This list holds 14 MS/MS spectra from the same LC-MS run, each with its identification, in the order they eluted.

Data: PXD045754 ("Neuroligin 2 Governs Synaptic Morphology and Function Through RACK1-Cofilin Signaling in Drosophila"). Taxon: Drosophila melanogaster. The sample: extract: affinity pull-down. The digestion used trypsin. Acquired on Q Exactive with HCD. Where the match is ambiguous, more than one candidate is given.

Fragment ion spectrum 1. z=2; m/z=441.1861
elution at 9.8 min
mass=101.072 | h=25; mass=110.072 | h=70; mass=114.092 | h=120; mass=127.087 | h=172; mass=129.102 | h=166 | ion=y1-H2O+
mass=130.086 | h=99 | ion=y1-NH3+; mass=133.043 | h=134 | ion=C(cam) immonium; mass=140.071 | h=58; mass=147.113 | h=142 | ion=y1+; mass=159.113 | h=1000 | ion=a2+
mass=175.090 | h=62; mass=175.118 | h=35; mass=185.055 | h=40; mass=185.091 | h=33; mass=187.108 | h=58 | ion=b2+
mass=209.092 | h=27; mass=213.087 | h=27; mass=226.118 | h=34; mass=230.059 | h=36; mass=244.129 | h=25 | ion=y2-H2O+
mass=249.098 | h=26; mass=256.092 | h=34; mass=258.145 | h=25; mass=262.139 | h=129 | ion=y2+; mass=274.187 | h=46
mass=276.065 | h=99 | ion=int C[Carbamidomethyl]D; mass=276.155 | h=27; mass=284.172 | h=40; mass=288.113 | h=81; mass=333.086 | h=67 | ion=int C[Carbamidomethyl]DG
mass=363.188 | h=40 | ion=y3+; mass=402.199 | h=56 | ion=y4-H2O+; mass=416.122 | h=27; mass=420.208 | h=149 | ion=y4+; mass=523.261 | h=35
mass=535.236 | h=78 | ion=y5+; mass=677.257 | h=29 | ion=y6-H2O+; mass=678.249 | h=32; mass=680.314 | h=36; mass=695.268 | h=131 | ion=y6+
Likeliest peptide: SVC[Carbamidomethyl]DGTDK (99%)
Species: Drosophila melanogaster

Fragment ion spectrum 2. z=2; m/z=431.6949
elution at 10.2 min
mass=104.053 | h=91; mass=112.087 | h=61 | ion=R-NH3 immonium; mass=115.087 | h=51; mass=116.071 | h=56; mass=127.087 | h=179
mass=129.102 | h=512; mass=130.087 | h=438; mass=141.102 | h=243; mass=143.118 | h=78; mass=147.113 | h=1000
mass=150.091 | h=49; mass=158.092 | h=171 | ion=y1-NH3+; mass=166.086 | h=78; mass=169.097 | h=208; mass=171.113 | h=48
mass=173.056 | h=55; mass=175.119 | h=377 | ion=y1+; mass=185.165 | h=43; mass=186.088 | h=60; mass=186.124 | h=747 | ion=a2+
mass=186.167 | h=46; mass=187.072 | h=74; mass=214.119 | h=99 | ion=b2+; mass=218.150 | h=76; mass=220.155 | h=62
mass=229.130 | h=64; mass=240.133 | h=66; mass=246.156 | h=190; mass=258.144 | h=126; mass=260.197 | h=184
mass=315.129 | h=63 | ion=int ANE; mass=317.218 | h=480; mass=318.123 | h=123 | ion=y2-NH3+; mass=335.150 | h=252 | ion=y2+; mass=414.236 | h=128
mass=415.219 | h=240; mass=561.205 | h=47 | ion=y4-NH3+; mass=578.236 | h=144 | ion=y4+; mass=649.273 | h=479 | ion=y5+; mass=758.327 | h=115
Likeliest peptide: NVANEC[Carbamidomethyl]R (95%)

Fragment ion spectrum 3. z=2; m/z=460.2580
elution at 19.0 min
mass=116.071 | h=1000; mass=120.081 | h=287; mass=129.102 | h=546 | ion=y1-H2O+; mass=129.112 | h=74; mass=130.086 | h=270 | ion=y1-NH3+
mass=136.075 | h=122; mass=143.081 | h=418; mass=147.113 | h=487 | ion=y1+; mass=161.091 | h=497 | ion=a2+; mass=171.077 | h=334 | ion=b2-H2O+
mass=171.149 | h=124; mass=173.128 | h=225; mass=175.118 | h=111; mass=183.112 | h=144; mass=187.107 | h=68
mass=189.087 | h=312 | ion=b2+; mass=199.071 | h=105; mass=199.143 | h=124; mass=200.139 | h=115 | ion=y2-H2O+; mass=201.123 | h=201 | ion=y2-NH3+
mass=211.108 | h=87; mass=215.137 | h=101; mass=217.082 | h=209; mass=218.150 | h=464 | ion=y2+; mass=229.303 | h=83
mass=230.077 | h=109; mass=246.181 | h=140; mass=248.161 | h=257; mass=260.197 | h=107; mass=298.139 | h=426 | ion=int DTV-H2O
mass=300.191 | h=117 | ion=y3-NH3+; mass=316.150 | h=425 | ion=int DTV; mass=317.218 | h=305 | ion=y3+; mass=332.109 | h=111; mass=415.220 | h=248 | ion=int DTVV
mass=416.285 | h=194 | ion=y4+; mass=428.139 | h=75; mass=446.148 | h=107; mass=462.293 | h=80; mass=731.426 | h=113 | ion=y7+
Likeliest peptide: STDTVVVAK (99%)
Species: Drosophila melanogaster

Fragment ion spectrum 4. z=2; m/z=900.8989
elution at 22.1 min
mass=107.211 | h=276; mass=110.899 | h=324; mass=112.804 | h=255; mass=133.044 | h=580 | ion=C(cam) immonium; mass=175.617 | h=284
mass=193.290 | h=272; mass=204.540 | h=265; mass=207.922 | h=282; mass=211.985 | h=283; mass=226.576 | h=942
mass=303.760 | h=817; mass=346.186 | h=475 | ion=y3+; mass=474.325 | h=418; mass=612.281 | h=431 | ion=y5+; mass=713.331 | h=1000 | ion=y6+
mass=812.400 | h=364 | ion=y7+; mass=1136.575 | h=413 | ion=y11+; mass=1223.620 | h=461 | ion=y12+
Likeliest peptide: STC[Carbamidomethyl]GGDSGGPLVTHEGNR (90%)

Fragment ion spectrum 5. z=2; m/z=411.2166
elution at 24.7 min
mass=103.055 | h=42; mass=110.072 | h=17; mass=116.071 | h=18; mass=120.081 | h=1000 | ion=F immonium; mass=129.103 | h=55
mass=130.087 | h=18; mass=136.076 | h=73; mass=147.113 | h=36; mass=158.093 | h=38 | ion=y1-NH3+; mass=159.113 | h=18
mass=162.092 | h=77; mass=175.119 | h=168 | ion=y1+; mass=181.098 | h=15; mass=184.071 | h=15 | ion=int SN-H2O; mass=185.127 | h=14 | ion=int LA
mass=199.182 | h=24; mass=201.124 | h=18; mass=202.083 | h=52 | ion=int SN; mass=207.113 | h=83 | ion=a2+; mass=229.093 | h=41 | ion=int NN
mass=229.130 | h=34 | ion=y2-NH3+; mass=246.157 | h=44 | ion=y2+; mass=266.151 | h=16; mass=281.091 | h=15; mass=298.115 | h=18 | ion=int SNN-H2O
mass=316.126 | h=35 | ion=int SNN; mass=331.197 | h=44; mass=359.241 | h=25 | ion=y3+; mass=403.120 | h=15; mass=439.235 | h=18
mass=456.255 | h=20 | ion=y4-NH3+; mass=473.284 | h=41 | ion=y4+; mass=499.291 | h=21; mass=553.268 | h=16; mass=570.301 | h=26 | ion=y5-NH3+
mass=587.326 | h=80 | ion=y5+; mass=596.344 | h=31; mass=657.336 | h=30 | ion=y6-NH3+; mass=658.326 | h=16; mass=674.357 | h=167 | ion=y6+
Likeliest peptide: FSNNLAR (99%)
Species: Drosophila melanogaster

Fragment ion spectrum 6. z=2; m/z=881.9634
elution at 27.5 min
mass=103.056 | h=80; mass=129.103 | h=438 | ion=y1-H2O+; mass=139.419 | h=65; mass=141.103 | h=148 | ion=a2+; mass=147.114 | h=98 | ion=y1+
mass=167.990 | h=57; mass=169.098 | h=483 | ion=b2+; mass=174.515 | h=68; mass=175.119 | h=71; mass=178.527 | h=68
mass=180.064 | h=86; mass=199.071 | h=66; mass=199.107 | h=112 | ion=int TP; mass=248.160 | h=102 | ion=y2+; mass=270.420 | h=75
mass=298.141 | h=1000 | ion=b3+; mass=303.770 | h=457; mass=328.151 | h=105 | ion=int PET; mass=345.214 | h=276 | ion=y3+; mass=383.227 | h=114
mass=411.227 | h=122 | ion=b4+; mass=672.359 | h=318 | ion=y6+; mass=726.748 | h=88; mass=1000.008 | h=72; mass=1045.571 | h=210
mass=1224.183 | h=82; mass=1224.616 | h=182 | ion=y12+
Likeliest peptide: PAEIKPSAPAEPETPTK (99%)

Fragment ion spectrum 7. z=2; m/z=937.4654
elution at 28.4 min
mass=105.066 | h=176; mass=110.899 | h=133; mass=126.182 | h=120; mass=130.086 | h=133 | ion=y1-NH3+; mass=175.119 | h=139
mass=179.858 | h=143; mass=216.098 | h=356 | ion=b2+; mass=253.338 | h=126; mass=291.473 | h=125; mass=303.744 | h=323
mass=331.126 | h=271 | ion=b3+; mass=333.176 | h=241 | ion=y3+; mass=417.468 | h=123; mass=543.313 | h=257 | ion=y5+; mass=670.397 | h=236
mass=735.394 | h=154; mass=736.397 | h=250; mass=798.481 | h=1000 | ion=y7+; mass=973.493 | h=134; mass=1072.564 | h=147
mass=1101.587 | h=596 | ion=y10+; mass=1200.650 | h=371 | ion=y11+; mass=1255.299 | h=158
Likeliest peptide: SQDNTQVSTDVRPIGEK (90%)
Species: Drosophila melanogaster

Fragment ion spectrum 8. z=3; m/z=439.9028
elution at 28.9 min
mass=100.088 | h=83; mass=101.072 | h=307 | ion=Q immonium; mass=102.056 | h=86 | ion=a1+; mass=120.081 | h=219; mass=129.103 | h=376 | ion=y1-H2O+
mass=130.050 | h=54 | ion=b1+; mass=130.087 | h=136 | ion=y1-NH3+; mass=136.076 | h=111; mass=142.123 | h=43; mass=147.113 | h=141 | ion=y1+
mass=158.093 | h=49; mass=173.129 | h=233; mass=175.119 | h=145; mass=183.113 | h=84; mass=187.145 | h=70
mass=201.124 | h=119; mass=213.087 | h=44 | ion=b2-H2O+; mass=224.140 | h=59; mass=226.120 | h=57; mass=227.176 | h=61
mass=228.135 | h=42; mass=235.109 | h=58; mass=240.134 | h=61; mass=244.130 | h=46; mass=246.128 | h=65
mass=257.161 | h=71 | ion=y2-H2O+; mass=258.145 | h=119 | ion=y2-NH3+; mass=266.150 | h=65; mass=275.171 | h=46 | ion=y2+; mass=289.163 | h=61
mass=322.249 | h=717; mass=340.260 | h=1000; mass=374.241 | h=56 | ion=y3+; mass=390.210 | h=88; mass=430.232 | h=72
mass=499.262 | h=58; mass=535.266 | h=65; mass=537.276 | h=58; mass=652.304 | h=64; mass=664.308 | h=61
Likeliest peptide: [Acetyl]-STVDKEELVQK (90%)
Species: Drosophila melanogaster

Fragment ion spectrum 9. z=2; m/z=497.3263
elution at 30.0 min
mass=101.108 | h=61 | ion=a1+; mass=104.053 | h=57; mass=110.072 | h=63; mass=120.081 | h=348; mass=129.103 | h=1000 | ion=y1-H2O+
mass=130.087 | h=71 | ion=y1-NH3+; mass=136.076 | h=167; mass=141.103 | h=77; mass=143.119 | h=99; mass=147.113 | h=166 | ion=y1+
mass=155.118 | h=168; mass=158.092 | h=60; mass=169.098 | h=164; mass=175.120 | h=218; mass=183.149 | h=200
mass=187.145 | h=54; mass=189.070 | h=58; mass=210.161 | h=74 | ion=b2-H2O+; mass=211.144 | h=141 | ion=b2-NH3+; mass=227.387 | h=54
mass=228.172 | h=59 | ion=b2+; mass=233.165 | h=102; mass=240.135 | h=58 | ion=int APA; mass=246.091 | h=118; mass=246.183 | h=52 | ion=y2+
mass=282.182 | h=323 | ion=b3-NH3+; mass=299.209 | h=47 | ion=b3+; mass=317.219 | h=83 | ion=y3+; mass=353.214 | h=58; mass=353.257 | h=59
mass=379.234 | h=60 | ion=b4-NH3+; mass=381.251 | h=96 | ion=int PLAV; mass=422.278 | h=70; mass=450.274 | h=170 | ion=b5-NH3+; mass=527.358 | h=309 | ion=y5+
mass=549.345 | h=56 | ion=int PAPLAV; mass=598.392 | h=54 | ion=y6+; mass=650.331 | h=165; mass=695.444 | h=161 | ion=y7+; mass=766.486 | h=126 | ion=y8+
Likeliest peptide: KVAPAPLAVK (99%)
Species: Drosophila melanogaster

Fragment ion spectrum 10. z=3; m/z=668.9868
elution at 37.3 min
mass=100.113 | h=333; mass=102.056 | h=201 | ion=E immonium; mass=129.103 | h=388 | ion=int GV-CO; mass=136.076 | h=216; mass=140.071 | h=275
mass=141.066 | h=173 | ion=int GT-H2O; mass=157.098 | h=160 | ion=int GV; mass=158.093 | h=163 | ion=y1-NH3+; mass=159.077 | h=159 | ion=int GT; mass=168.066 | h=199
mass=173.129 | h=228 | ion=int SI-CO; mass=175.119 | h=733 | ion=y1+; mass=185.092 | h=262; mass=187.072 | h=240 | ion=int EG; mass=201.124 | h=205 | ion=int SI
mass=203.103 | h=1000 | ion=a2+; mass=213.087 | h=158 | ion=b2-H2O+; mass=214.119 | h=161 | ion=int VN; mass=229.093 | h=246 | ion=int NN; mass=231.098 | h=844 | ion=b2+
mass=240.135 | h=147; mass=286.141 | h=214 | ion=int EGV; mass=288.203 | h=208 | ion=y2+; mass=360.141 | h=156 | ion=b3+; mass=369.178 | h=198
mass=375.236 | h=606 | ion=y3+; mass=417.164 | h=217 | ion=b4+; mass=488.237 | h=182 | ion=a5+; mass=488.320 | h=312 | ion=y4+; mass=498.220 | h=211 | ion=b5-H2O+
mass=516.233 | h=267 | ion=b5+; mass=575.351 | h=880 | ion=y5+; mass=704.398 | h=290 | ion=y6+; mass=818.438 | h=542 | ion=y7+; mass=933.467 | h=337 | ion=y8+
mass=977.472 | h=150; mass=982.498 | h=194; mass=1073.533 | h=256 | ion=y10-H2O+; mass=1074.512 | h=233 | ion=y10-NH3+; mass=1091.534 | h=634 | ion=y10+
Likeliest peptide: TEEGVVNNAGTDNESISIR (99%)
Species: Drosophila melanogaster

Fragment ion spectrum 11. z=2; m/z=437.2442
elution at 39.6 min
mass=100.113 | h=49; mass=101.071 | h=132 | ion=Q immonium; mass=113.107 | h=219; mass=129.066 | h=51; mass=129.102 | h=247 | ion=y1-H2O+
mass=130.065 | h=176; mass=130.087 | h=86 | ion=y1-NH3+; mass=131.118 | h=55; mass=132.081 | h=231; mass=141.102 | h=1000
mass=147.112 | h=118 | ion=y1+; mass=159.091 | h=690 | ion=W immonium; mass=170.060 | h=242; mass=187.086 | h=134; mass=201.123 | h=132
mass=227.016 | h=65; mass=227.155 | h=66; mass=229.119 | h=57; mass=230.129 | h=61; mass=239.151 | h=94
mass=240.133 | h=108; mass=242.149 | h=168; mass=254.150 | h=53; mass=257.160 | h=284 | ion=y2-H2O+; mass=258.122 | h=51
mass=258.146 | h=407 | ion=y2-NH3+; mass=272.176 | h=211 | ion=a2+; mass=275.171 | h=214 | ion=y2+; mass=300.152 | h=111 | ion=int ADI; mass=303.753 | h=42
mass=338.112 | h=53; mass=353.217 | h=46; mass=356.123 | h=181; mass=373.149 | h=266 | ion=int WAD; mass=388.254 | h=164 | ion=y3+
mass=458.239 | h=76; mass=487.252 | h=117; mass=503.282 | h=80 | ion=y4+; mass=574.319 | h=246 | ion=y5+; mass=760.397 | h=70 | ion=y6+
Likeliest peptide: IWADIQK (98%)

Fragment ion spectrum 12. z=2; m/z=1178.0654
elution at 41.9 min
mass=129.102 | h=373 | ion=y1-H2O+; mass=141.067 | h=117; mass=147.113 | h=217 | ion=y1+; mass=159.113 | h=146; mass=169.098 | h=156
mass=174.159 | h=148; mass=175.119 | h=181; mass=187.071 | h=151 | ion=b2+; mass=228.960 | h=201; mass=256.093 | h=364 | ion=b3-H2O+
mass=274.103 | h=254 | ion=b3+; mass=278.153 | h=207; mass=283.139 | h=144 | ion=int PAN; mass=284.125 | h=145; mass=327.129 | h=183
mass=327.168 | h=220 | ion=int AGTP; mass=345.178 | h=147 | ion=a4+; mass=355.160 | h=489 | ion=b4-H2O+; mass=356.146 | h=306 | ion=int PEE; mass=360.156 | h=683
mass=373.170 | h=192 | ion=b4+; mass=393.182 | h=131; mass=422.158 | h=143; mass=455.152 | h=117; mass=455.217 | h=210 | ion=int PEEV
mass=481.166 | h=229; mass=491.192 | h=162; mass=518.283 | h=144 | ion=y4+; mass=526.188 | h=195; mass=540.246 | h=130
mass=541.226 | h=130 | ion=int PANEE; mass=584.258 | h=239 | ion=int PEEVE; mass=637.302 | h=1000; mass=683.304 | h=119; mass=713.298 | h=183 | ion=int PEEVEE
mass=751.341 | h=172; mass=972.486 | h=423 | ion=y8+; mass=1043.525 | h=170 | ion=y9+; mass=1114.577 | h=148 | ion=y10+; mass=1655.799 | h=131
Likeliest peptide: ADSVVAGTPANEEAAPEEVEEIK (90%)
Species: Drosophila melanogaster

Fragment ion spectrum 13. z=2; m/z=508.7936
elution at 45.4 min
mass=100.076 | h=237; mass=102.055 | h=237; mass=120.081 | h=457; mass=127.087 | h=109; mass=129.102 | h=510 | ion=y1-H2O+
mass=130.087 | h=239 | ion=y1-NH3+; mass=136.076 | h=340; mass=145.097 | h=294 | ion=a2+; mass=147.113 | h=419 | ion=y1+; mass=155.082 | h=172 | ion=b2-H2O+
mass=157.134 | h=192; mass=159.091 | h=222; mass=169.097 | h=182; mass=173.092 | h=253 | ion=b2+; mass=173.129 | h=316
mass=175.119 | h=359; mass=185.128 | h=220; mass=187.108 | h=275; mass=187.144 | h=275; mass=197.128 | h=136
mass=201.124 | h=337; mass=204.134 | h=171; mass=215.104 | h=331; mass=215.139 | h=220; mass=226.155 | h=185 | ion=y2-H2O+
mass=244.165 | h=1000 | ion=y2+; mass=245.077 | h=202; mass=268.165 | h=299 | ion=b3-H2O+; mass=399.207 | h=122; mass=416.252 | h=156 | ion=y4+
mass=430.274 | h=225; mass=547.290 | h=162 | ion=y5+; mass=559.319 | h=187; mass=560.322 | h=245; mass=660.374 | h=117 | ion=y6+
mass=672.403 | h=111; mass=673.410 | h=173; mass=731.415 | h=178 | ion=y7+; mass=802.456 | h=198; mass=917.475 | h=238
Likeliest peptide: ATLAIMTAPK (99%)
Species: Drosophila melanogaster

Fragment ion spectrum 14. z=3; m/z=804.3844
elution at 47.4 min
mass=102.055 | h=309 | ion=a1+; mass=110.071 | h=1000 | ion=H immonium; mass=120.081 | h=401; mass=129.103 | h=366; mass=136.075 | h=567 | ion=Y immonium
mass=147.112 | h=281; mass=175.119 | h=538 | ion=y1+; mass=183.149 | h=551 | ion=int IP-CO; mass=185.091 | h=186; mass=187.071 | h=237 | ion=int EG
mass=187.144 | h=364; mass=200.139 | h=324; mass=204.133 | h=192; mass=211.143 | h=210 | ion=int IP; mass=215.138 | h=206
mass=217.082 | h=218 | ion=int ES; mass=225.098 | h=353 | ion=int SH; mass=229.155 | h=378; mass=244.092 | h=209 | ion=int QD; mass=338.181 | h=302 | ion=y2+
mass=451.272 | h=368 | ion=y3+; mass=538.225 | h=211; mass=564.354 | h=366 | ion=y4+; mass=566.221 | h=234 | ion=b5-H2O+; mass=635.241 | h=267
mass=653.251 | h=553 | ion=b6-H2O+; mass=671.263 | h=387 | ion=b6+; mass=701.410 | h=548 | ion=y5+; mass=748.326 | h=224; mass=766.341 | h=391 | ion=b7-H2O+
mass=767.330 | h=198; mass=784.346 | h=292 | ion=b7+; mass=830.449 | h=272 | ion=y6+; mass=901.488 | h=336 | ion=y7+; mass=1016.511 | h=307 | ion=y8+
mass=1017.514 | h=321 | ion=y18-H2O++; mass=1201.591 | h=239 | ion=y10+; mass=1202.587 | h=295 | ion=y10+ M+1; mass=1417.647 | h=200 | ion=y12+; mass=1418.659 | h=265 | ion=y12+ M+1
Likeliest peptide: ETESHSIPISEGQDAEHILYR (99%)